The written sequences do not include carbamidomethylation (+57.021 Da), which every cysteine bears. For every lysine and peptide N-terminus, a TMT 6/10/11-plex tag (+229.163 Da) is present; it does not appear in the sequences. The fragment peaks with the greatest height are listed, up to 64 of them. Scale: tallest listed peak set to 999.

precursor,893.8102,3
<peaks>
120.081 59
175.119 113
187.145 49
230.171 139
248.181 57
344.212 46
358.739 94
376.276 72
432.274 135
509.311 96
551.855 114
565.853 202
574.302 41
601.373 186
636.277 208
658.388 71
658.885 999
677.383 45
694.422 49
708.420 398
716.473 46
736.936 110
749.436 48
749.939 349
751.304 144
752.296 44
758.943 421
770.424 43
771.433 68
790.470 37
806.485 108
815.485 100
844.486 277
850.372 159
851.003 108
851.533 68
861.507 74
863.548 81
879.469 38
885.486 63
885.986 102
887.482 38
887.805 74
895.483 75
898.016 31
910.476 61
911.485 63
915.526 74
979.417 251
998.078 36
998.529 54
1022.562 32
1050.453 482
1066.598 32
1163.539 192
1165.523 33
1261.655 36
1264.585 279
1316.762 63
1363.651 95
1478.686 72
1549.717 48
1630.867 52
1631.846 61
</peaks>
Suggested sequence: KEFPGLADVTIAEVDCTAER
Confidence in the match: 99%
PTMs: only the fixed ones | Chemical formula: C111[13C]8H193N27[15N]2O38S | Monoisotopic mass: 2678.3991 Da | Error: +3.6 ppm | Intensity explained: 73% | Bonds covered: 14 of 19 | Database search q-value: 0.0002 | Protein's organism: Rattus norvegicus | Neutral mass: 2678.409 Da | Residues the ladder does not order: K1-E2, P4-G5, C16-E19
Fragment matches:
b8^2+: 658.885
y9: 1050.453
b10^2+: 758.943
b9^2+: 708.420
b10-H2O^2+: 749.939
y11: 1264.585
y8: 979.417
y5: 636.277
b6^2+: 565.853
y10: 1163.539
b7^2+: 601.373
y7: 850.372
y6: 751.304
intact tag: 230.171
b3^2+: 432.274
y1: 175.119
b11-H2O^2+: 806.485
b12^2+: 851.003
b11^2+: 815.485
b5^2+: 509.311
y12: 1363.651
b2^2+: 358.739
b3: 863.548
b13^2+: 915.526
precursor-H2O^3+: 887.805
y13: 1478.686
b8: 1316.762
Imm-F: 120.081
y14: 1549.717
b2: 716.473

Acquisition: The sample was prepared from Rattus norvegicus. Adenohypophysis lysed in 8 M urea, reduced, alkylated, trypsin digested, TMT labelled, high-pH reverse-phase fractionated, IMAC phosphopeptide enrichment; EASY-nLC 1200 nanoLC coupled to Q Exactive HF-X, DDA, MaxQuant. Conditions of this sample: material: adenohypophysis; multiplexed conditions: negative control and GnRH (gonadorelin) treated. Enzyme: trypsin. Fragmentation was carried out by HCD.